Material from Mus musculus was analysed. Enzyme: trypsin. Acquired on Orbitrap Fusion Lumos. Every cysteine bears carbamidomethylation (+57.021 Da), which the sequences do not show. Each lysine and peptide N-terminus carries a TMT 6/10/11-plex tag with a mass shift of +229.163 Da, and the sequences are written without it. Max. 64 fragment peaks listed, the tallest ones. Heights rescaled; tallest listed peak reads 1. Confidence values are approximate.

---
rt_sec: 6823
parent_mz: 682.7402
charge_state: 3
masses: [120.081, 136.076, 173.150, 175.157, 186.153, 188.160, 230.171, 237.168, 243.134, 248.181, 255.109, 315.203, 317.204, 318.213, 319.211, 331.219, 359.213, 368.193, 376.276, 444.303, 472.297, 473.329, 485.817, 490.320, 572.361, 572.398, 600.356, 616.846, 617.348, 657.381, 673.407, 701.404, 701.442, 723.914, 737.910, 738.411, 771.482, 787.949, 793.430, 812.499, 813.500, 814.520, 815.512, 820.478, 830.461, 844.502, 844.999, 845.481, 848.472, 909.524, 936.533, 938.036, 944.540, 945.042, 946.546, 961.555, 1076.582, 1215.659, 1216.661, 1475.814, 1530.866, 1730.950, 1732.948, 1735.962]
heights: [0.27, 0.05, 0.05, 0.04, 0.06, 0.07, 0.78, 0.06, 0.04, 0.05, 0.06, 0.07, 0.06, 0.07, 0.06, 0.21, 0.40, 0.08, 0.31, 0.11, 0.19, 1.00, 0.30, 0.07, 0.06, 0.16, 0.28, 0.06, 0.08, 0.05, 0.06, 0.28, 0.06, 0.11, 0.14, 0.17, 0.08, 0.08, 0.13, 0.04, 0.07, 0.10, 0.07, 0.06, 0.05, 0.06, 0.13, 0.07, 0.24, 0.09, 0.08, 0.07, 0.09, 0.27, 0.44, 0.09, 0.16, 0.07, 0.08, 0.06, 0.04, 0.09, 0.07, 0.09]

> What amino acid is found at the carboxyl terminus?
Lysine, symbol K.

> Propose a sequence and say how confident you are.
ELQTFIDRLEVPK [firm]

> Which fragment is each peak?
120.081 is imm F, 230.171 is cleaved tag, 237.168 is y2++, 243.134 is internal LE, 331.219 is a1, 359.213 is b1, 376.276 is y1, 444.303 is a2, 472.297 is b2, 473.329 is y2, 485.817 is y6++, 572.361 is a3, 572.398 is y3, 600.356 is b3, 616.846 is b8++, 617.348 is b8++ isotope, 673.407 is y9++, 701.404 is b4, 701.442 is y4, 737.910 is b10++, 738.411 is b10++ isotope, 814.520 is y5, 820.478 is a5, 830.461 is b5-H2O, 844.502 is y12++, 848.472 is b5, 961.555 is b6, 1076.582 is b7, 1215.659 is b8-NH3, 1216.661 is b8-NH3 isotope